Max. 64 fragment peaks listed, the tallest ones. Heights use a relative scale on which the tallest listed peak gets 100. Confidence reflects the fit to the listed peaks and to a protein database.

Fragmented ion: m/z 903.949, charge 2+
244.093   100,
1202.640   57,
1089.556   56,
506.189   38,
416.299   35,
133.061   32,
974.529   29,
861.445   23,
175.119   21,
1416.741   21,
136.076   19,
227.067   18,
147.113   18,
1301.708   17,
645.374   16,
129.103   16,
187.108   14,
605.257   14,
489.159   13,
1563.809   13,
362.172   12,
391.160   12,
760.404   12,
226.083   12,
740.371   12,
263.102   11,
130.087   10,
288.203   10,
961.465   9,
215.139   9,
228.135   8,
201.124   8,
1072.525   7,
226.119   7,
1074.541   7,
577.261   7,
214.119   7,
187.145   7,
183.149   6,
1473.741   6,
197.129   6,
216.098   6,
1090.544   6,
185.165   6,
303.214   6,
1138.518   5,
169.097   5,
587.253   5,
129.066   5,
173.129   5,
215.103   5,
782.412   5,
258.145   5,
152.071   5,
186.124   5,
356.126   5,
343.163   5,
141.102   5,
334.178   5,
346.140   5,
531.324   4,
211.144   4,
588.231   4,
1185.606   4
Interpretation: DQFDVIDLTDNDIRK
Confidence in the match: 0.99
Chemical formula: C77H123N21O29
Backbone bonds with an ion: 12 of 14
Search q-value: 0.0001
Source protein: Probable U2 small nuclear ribonucleoprotein A' (mog-2, Q9BLB6)
Matched peaks:
129.103 → y1-H2O
130.087 → y1-NH3
147.113 → y1
187.108 → internal-DV-CO
187.145 → internal-LT-CO
197.129 → internal-LT-H2O
215.103 → internal-DV
215.139 → internal-LT
216.098 → a2
226.083 → b2-H2O
227.067 → b2-NH3
244.093 → b2
263.102 → internal-FD
303.214 → y2
343.163 → internal-NDI
362.172 → internal-FDV
391.160 → b3
416.299 → y3
489.159 → b4-NH3
506.189 → b4
531.324 → y4
577.261 → a5
587.253 → b5-H2O
588.231 → b5-NH3
605.257 → b5
645.374 → y5
782.412 → y13++
861.445 → y7
974.529 → y8
1072.525 → y9-NH3
1089.556 → y9
1185.606 → y10-NH3
1202.640 → y10
1301.708 → y11
1416.741 → y12
1563.809 → y13

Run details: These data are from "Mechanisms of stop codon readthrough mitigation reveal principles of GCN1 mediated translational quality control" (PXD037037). Species listed for the study: Caenorhabditis elegans and Homo sapiens. The protease used was trypsin. For these measurements the instrument was Q Exactive HF and fragmentation was done by HCD.